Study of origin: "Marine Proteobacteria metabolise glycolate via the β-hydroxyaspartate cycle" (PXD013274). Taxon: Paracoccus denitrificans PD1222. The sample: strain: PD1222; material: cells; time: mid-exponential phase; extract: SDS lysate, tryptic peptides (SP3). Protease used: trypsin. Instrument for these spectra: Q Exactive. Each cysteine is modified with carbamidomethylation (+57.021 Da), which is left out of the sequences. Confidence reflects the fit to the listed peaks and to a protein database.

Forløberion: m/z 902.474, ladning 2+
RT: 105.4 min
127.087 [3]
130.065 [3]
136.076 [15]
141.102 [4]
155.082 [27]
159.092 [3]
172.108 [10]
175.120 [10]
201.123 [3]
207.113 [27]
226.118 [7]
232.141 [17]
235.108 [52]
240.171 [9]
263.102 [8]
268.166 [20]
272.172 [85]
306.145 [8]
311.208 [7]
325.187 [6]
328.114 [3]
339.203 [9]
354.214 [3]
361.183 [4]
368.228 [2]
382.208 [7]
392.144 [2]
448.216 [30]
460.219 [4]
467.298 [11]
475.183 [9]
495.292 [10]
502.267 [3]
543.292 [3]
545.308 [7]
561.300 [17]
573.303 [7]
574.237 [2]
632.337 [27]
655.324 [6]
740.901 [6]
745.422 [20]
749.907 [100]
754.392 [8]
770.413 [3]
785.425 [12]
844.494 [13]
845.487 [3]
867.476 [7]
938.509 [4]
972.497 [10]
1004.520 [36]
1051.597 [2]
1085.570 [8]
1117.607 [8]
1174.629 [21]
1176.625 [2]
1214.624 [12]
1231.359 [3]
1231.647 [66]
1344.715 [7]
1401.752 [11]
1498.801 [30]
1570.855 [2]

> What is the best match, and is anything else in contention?
AYAPGLGGLCVLALSEGR (99%)

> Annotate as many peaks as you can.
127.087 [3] int(PG-CO)
130.065 [3] n/a
136.076 [15] immonium Y
141.102 [4] n/a
155.082 [27] int(PG)
159.092 [3] n/a
172.108 [10] n/a
175.120 [10] y1
201.123 [3] int(LS)
207.113 [27] a2
226.118 [7] int(APG)
232.141 [17] y2
235.108 [52] b2
240.171 [9] n/a
263.102 [8] n/a
268.166 [20] int(PGL)
272.172 [85] n/a
306.145 [8] b3
311.208 [7] n/a
325.187 [6] int(PGLG)
328.114 [3] n/a
339.203 [9] int(APGL)
354.214 [3] n/a
361.183 [4] y3
368.228 [2] n/a
382.208 [7] int(PGLGG)
392.144 [2] n/a
448.216 [30] y4
460.219 [4] b5
467.298 [11] n/a
475.183 [9] n/a
495.292 [10] int(PGLGGL)
502.267 [3] n/a
543.292 [3] y5-H2O
545.308 [7] a6
561.300 [17] y5
573.303 [7] b6
574.237 [2] n/a
632.337 [27] y6
655.324 [6] n/a
740.901 [6] y15-H2O^2
745.422 [20] y7
749.907 [100] y15^2
754.392 [8] n/a
770.413 [3] n/a
785.425 [12] y16^2
844.494 [13] y8
845.487 [3] n/a
867.476 [7] n/a
938.509 [4] n/a
972.497 [10] n/a
1004.520 [36] y9
1051.597 [2] n/a
1085.570 [8] n/a
1117.607 [8] y10
1174.629 [21] y11
1176.625 [2] n/a
1214.624 [12] y12-NH3
1231.359 [3] n/a
1231.647 [66] y12
1344.715 [7] n/a
1401.752 [11] y14
1498.801 [30] y15
1570.855 [2] n/a

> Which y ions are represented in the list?
y1, y2, y3, y4, y5, y6, y7, y8, y9, y10, y11, y12, y14, y15 and y16.

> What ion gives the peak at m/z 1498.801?
The peak at m/z 1498.801 is y15: the last 15 residues (PGLGGLCVLALSEGR), charge 1+.

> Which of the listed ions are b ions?
b2, b3, b5 and b6.